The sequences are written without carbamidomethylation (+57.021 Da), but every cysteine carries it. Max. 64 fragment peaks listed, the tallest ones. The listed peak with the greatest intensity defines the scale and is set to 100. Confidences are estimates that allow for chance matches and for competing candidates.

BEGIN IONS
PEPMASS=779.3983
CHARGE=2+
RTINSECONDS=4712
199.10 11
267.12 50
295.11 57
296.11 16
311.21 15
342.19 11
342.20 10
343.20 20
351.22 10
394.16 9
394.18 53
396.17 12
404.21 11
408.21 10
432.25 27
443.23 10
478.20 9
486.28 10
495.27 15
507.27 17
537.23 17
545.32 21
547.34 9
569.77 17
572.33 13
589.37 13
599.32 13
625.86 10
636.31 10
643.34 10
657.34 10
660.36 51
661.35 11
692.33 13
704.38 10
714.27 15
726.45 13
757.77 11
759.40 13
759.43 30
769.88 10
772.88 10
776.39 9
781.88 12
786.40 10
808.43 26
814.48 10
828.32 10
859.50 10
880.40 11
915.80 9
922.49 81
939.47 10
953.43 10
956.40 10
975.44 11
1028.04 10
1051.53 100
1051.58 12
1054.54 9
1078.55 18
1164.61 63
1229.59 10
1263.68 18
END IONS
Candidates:
  YMVLEYVDLGDLK (near certain, 99%)
Mods: none
Formula: C72H112N14O22S
Calculated monoisotopic mass: 1556.7796 Da
Precursor mass error: +1.5 ppm
Intensity explained: 47%
Bond coverage: 8 of 12
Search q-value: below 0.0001
Protein: Inactive tyrosine-protein kinase 7 (PTK7, Q13308)
Position in protein: 872-884
Observed mass: 1556.782 Da
Order not shown by the fragments: Y1-M2, G10-K13
Peak labels: 267.12: a2 | 295.11: b2 | 394.18: b3 | 432.25: y4 | 545.32: y5 | 636.31: b5 | 660.36: y6 | 759.43: y7 | 922.49: y8 | 1051.53: y9 | 1164.61: y10 | 1263.68: y11

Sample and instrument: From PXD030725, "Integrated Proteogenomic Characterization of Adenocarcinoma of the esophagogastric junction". This sample is of Homo sapiens origin. Sample details: material: esophagogastric junction tissue. Protease: trypsin. Spectrometer: autoflex.